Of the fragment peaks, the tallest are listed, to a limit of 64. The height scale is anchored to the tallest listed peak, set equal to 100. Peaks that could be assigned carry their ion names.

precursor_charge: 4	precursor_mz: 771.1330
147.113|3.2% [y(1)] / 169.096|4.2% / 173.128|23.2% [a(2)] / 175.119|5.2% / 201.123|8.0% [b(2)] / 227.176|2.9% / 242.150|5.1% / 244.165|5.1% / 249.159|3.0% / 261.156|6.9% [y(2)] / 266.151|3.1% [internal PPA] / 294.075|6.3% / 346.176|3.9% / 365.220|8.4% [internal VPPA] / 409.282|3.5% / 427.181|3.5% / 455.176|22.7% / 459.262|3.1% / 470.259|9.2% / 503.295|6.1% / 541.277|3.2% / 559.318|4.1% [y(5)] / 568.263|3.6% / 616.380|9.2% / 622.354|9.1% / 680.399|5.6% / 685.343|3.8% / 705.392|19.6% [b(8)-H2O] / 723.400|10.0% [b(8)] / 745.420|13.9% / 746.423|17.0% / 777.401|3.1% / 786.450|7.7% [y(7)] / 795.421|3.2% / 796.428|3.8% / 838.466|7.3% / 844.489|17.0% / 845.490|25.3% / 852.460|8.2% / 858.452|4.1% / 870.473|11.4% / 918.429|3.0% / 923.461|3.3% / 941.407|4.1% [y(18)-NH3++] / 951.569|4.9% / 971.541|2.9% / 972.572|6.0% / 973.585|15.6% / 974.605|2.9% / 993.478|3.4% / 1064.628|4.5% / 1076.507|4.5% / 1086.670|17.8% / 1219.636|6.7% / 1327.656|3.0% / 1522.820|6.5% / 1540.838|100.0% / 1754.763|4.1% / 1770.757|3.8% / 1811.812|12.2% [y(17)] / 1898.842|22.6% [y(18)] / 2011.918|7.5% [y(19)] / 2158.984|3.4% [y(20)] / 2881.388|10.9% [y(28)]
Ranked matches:
1) TVPPAVTGVTFLSGGQSEEEASINLNAINK plus a potassium ion in place of a proton (+37.956 Da), site not determined: 40%
Measured neutral mass: 3080.503 Da

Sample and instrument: Species sampled: Cricetulus griseus. The digestion used trypsin. Acquisition was done on Q Exactive HF. Where isotope peaks gave a fragment's charge, it was converted to its singly charged m/z.